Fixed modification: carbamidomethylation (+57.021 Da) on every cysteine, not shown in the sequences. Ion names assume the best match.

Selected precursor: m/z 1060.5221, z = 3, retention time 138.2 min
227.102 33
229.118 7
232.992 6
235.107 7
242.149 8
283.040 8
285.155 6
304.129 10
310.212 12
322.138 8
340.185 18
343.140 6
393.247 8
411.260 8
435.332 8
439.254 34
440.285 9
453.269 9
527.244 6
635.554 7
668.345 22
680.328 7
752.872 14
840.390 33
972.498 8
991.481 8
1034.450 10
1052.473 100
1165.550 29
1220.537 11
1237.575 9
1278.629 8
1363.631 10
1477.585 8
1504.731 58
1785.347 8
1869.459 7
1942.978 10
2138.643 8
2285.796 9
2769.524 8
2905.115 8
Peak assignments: 227.102 [int. EP]; 229.118 [int. VE]; 235.107 [b(2)]; 242.149 [int. LQ]; 285.155 [int. NGL]; 304.129 [b(3)-H2O]; 310.212 [int. LVP]; 322.138 [b(3)]; 340.185 [int. PEI]; 439.254 [int. PIVE]; 453.269 [int. PEIL]; 668.345 [y(5)]; 752.872 [y(13)^2+]; 840.390 [y(7)]; 1034.450 [y(9)-H2O]; 1052.473 [y(9)]; 1165.550 [y(10)]; 1220.537 [b(11)-NH3]; 1237.575 [b(11)]; 1278.629 [y(11)]; 1504.731 [y(13)]; 1942.978 [y(17)]
Match: YASICQMNGLVPIVEPEILPDGDHDLQR (0.90)
Modifications: only the fixed ones
Chemical formula: C138H219N37O45S2
Monoisotopic mass: 3178.5427 Da
Precursor mass error: +0.6 ppm
Share of listed intensity explained: 74%
Cleavages seen: 9 of 27

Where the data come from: Taxon: Sparus aurata. Conditions of this sample: material: liver; trial: overcrowding; time: 54 days. Proteins were digested with trypsin. Mass spectrometer: Q Exactive.